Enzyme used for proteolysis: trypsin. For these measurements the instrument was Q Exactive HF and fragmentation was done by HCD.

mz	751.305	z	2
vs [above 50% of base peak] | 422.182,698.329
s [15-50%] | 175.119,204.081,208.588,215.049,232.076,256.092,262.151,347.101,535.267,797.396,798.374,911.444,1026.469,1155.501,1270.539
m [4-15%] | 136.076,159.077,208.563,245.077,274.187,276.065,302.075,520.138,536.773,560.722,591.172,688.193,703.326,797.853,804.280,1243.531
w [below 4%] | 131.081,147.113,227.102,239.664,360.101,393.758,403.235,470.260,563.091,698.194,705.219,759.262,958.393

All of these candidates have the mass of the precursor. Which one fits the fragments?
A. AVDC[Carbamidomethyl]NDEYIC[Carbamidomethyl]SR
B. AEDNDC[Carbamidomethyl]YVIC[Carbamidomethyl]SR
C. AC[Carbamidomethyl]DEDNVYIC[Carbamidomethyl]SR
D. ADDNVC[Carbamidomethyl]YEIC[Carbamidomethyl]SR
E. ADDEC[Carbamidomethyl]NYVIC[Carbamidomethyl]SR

C: AC[Carbamidomethyl]DEDNVYIC[Carbamidomethyl]SR. Count the b and y ions that match: 6 for A, 6 for B, 15 for C, 4 for D and 8 for E.

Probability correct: 0.99
Peaks accounted for: 698.329 (y5+) | 422.182 (y3+) | 1270.539 (y10+) | 535.267 (y4+) | 232.076 (b2+) | 1026.469 (y8+) | 911.444 (y7+) | 797.396 (y6+) | 204.081 (a2+) | 175.119 (y1+) | 347.101 (b3+) | 1155.501 (y9+) | 262.151 (y2+) | 804.280 (b7+) | 688.193 (b6-NH3+) | 276.065 (internal C[Carbamidomethyl]D) | 591.172 (b5+) | 136.076 (Y immonium) | 245.077 (internal DE) | 520.138 (internal C[Carbamidomethyl]DED) | 705.219 (b6+)